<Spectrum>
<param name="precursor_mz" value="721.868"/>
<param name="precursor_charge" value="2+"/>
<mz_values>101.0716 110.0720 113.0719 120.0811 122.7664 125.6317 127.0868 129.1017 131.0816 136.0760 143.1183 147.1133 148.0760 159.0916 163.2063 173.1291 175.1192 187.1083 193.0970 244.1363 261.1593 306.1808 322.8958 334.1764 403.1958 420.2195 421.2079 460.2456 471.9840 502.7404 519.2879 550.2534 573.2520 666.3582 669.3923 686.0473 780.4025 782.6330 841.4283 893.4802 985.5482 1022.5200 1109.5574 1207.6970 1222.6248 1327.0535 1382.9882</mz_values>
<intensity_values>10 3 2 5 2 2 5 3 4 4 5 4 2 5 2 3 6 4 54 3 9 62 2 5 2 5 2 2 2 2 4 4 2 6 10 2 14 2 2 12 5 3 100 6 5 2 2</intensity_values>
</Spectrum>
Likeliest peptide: [+57.0215]-YISEINFVSSAR
Certainty: very likely, 85%
Not ruled out: none
Modified residues: carbamidomethylation on the N-terminus | Calculated monoisotopic mass: 1441.7201 Da | Matched intensity: 74% | Cleavages seen: 9 of 11 | Observed mass: 1441.721 Da
Ions assigned: 120.0811 = Imm-F | 136.0760 = Imm-Y | 175.1192 = y(1) | 187.1083 = int(VS) | 193.0970 = a(1) | 306.1808 = a(2) | 334.1764 = b(2) | 403.1958 = b(3)-H2O | 420.2195 = y(4) | 421.2079 = b(3) | 519.2879 = y(5) | 550.2534 = b(4) | 666.3582 = y(6) | 780.4025 = y(7) | 893.4802 = y(8) | 1022.5200 = y(9) | 1109.5574 = y(10) | 1222.6248 = y(11)

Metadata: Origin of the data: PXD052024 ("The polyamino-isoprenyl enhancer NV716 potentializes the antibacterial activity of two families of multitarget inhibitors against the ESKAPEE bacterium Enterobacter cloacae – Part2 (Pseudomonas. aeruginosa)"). The sample analysed here came from Pseudomonas aeruginosa BWHPSA046. Protease: trypsin. The instrument was Q Exactive Plus. Fragment m/z values are singly charged equivalents where a charge could be assigned, and as recorded otherwise.